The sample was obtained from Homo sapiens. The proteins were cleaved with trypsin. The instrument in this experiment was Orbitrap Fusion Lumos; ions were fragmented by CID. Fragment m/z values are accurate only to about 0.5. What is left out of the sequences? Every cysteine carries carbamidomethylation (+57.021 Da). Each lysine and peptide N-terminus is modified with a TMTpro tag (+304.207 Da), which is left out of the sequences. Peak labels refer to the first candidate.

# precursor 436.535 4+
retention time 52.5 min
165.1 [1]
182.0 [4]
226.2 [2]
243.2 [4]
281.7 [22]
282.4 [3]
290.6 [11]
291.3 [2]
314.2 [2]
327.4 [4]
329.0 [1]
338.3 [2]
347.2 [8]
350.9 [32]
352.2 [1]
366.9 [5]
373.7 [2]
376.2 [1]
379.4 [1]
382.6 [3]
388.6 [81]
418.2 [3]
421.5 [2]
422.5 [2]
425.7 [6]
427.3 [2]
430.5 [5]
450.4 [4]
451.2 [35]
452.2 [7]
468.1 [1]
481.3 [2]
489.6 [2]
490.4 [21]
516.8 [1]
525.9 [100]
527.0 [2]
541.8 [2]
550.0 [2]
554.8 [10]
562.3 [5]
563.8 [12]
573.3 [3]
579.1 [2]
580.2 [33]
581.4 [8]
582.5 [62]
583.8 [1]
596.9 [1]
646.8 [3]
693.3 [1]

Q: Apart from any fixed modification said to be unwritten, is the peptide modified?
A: The answer is no.

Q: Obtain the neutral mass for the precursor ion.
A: With 1.00728 as the proton mass, (m/z − 1.00728) × 4 = 1742.111 Da.

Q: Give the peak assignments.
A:
ion	m/z
y1	451.2
y2	580.2
y2^2	290.6
y3^2	347.2
y4^2	382.6
b1	418.2
b2^2	425.7
b3^2	490.4
b4^2	525.9
b5^2	582.5
b6^2	646.8
y2-18	562.3
y1+i	452.2
y2+i	581.4

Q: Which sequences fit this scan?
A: LKEALEK
Match probability: 90%
Runners-up: IKEAIEK (5%)
I/L variants: identical fragment masses.

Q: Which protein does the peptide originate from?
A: BAG family molecular chaperone regulator 5 (BAG5, Q9UL15), residues 348 to 354; the same sequence is also encoded elsewhere (other genes: 3).

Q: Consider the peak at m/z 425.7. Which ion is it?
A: At m/z 425.7: b2^2, corresponding to the first 2 residues (LK), charge 2+.

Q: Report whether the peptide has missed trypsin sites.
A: Yes, 1; the enzyme did not cut after K2.